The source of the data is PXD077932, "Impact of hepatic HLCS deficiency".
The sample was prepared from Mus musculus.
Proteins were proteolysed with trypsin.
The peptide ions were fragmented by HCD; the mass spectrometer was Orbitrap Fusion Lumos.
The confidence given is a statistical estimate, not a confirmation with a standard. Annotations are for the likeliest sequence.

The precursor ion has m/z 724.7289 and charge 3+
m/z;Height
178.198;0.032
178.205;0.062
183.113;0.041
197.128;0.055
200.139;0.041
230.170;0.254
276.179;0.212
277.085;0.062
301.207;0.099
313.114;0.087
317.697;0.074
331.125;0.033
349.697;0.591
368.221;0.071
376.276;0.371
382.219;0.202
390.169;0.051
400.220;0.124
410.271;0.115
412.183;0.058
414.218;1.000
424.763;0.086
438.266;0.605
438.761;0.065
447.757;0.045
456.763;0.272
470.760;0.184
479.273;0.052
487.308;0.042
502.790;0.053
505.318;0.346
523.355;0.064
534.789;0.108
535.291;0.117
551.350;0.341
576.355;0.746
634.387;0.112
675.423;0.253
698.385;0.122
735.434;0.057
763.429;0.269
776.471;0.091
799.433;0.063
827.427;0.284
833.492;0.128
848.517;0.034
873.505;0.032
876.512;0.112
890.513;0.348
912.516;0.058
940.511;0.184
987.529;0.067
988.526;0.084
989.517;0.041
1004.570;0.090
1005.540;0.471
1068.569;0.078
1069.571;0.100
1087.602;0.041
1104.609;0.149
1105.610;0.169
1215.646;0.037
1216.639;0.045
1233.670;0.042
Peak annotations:
  376.28 y(1)
  505.32 y(2)
  576.36 y(3)
  675.42 y(4)
  776.47 y(5)
  833.49 y(6)
  890.51 y(7)
  1005.54 y(8)
  1104.61 y(9)
  301.21 b(1)
  438.27 b(2)
  551.35 b(3)
  276.18 b(3)(2+)
  698.39 b(4)
  349.70 b(4)(2+)
  827.43 b(5)
  414.22 b(5)(2+)
  940.51 b(6)
  470.76 b(6)(2+)
  1068.57 b(7)
  534.79 b(7)(2+)
  487.31 y(2)-18
  987.53 y(8)-18
  1215.65 y(10)-17
  634.39 b(4)-64
  763.43 b(5)-64
  876.51 b(6)-64
  1004.57 b(7)-64
  410.27 a(2)
  523.36 a(3)
  799.43 a(5)
  912.52 a(6)
  277.09 internal-M(ox)E
  331.13 internal-N(deam)GGT
  390.17 internal-LM(ox)E
  230.17 tag ion
  535.29 b(7)(2+)+i
  1069.57 b(7)+i
  1105.61 y(9)+i
  1216.64 y(10)-17+i
Call: (tmt)-AHLM(ox)EIQVN(deam)GGTVAEK(tmt) (prob. 99%)
PTMs: a TMT 6/10/11-plex tag on the N-terminus, oxidation on M4, deamidation on N9 and a TMT 6/10/11-plex tag on K16
Elemental formula: C88[13C]8H160N22[15N]2O30S
Theoretical neutral mass: 2171.1662 Da
Error: -0.6 ppm
Share of listed intensity explained: 83%
Bond coverage: 15 of 15
Protein's organism: Mus musculus
Measured neutral mass: 2171.165 Da
Stretches of unproven order: none